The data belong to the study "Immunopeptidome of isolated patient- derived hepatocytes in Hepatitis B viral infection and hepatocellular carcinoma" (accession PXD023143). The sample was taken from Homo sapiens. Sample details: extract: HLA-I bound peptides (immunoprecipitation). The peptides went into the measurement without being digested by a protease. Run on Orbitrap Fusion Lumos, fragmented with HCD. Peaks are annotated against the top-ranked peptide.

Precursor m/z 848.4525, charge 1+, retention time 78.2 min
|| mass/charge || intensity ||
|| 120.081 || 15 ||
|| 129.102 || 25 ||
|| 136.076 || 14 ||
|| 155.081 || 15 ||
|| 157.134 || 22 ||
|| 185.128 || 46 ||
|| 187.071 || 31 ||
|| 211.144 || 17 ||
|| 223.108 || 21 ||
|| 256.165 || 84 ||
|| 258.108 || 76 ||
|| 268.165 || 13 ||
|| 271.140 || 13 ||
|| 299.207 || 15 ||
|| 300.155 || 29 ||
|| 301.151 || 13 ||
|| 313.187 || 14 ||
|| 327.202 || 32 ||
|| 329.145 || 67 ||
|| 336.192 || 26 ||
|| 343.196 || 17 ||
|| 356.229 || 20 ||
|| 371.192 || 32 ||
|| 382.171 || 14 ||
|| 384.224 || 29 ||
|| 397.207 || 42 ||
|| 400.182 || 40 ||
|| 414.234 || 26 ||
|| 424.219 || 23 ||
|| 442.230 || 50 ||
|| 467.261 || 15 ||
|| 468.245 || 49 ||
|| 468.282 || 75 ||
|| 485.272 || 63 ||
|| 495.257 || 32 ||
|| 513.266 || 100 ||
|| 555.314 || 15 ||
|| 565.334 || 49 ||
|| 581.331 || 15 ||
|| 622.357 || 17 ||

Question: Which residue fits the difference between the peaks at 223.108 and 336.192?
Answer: Gap of 113.084 observed, consistent with residue mass 113.084 for leucine or isoleucine (L/I).

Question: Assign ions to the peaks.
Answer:
* 223.108 = y2 +GF
* 336.192 = y3 +I
* 185.128 = b2 +AL
* 256.165 = b3 +A
* 327.202 = b4 +A
* 384.224 = b5 +G
* 513.266 = b6 +E
* 495.257 = b6-H2O
* 157.134 = a2
* 299.207 = a4
* 356.229 = a5
* 485.272 = a6
* 258.108 = internal AGE
* 300.155 = internal GEI
* 313.187 = internal LAAG
* 329.145 = internal AAGE
* 371.192 = internal AGEI
* 120.081 = F immonium

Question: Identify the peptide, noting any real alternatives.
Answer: ALAAGEIGF
Conf.: 99%

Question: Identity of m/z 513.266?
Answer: The ion at m/z 513.266 is b6, corresponding to the first 6 residues (ALAAGE), charge 1+.

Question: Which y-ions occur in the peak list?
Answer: y2 and y3.